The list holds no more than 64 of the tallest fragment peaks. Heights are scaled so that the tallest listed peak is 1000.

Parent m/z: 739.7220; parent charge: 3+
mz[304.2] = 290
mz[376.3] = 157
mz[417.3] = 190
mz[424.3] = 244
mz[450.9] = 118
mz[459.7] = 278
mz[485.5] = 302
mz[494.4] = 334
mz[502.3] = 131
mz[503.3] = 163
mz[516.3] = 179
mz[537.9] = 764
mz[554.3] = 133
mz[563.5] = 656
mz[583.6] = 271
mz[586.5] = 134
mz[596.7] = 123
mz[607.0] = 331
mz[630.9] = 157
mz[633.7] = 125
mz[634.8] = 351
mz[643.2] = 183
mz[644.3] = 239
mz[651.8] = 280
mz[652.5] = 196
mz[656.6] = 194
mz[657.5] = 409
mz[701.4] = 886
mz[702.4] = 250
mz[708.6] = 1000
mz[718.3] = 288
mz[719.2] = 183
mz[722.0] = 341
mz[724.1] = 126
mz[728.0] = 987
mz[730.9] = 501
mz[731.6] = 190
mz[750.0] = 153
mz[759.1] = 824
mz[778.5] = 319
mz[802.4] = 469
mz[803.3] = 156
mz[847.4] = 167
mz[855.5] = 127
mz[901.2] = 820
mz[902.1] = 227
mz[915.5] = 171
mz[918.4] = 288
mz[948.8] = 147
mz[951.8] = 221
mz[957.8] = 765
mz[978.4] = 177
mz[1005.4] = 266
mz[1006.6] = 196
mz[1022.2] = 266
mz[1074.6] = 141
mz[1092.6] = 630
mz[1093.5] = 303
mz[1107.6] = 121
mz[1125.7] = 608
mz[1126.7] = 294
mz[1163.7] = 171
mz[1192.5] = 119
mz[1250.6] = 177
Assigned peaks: 304.2 (y2+ +ER) | 417.3 (y3+ +L) | 516.3 (y4+ +V) | 644.3 (y5+ +Q) | 701.4 (y6+ +G) | 802.4 (y7+ +T) | 915.5 (y8+ +L) | 1125.7 (y10+ +PL) | 563.5 (y10++) | 607.0 (y11++ +S) | 503.3 (b3+ +[+229.1629]-DAS) | 718.3 (b5+ +SQ) | 847.4 (b6+ +E) | 918.4 (b7+ +A) | 1005.4 (b8+ +S) | 1092.6 (b9+ +S) | 651.8 (b11++ +PL) | 708.6 (b12++ +L) | 759.1 (b13++ +T) | 901.2 (b16++ +GQV) | 957.8 (b17++ +L) | 1022.2 (b18++ +E) | 537.9 (b9-H2O++) | 586.5 (b10-H2O++) | 778.5 (b14-H2O++) | 702.4 (y6+ 13C) | 803.3 (y7+ 13C) | 1093.5 (b9+ 13C) | 1126.7 (y10+ 13C)
Best candidate: [+229.1629]-DASSQEASSPLLTGQVLER, probability 0.99
Modified residues: a TMT 6/10/11-plex tag on the N-terminus
Calculated monoisotopic mass: 2216.1487 Da
Share of listed intensity explained: 60%
Backbone bonds with an ion: 14 of 18
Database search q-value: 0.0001

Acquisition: The sample comes from Rattus norvegicus. The sample: strain: Han Wistar (RjHan:WI); time: 12 weeks on diet; diet: CDAA and CSAA animals mixed in one TMT plex. Digestion protease: trypsin. Data were collected with CID fragmentation on Orbitrap Fusion Lumos. Fragment tolerance: 0.5 m/z.